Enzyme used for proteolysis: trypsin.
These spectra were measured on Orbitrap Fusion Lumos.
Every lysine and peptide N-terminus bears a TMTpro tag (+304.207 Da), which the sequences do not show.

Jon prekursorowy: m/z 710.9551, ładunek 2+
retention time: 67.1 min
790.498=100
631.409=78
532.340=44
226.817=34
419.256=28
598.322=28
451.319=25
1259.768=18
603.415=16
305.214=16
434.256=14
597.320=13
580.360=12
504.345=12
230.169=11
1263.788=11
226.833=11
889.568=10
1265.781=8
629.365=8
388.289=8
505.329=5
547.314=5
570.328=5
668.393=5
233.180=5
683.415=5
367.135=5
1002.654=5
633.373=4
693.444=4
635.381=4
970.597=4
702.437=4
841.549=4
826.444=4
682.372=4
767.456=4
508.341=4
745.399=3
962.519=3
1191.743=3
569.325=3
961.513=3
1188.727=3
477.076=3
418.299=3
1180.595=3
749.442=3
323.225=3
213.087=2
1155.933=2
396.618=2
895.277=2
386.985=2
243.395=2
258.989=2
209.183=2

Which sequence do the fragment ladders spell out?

The precursor at m/z 710.9551 with charge 2+ has a neutral mass of 1419.896 Da.

The y series goes from the C-terminus, and its starting value is water plus a proton (19.018):
y1 451.319: +432.301 = K(+304.21)
y2 580.360: +129.041 = E
y3 693.444: +113.084 = L/I
y4 790.498: +97.054 = P
y5 889.568: +99.070 = V
y6 1002.654: +113.086 = L/I
Taking the last y ion from MH+ leaves 418.25 = N with the terminal +304.21

In the b series, reading runs from the N-terminus and begins at a proton (1.007):
b1 419.256: +418.249 = N with the terminal +304.21
b2 532.340: +113.084 = L/I
b3 631.409: +99.069 = V
b5 841.549: +210.140 = possibly L/I + P (order not shown)
Whole peptide (MH+, less water) minus the last b ion: 561.34 = possibly E + K(+304.21) (order not shown)

So the match is NLVPLEK, and its mass works out to 1419.895 Da. Note that the steps do not separate L from I.

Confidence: 99%
Peak assignments: {"305.214": "whole tag", "419.256": "b1", "451.319": "y1", "504.345": "a2", "532.340": "b2", "580.360": "y2", "603.415": "a3", "631.409": "b3", "693.444": "y3", "702.437": "prec-NH3 2+", "790.498": "y4", "841.549": "b5", "889.568": "y5", "1002.654": "y6"}